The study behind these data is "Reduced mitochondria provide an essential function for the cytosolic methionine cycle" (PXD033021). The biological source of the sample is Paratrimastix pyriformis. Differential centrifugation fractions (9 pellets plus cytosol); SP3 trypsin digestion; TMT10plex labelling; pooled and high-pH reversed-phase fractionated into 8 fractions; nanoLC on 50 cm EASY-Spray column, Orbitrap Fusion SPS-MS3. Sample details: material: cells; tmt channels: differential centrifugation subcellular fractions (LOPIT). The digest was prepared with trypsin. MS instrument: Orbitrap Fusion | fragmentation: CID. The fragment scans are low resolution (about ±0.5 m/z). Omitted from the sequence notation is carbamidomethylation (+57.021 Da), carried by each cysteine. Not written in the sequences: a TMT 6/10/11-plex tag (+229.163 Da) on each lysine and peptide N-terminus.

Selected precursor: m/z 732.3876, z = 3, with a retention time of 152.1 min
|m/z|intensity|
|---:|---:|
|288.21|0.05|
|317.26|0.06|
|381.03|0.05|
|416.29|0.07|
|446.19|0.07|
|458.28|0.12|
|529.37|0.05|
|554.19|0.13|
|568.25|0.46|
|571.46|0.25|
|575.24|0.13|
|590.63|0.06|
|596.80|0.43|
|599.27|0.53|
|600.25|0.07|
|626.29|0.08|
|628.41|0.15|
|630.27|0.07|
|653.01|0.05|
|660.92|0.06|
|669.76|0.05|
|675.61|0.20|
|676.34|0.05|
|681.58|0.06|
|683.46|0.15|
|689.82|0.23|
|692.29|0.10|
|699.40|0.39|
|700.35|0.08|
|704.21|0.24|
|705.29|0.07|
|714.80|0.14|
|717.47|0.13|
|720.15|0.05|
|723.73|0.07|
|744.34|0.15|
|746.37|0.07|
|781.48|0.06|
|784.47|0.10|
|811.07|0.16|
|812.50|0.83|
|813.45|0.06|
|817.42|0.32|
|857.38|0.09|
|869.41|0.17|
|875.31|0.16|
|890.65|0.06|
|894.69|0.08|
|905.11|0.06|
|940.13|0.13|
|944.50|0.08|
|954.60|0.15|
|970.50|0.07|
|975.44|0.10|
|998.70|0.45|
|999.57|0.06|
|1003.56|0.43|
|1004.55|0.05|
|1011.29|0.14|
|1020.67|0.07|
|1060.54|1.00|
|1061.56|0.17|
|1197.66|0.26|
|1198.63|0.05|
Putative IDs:
1. ADLVALWHGWIEEEAAR, near certain
Chemical formula: C98[13C]4H152N25[15N]O28 | Precursor error: +1.6 ppm | Intensity explained: 75% | Bonds covered: 15 of 16 | Protein match: U3 small nucleolar RNA-associated protein 6 (PAPYR_1408, A0ABQ8USW3) | Species: Paratrimastix pyriformis | Order taken from the database: A1-D2
Assigned peaks:
317.26 y_3+
446.19 y_4+
575.24 y_5+
288.21 y_5++
704.21 y_6+
817.42 y_7+
1003.56 y_8+
1060.54 y_9+
1197.66 y_10+
599.27 y_10++
692.29 y_11++
784.47 y_13++
890.65 y_15++
416.29 b_2+
529.37 b_3+
628.41 b_4+
699.40 b_5+
812.50 b_6+
998.70 b_7+
568.25 b_8++
596.80 b_9++
689.82 b_10++
746.37 b_11++
811.07 b_12++
875.31 b_13++
940.13 b_14++
975.44 b_15++
1011.29 b_16++
683.46 y_11-H2O++
700.35 b_5+ isotope
705.29 y_6+ isotope
813.45 b_6+ isotope
999.57 b_7+ isotope
1004.55 y_8+ isotope
1061.56 y_9+ isotope
1198.63 y_10+ isotope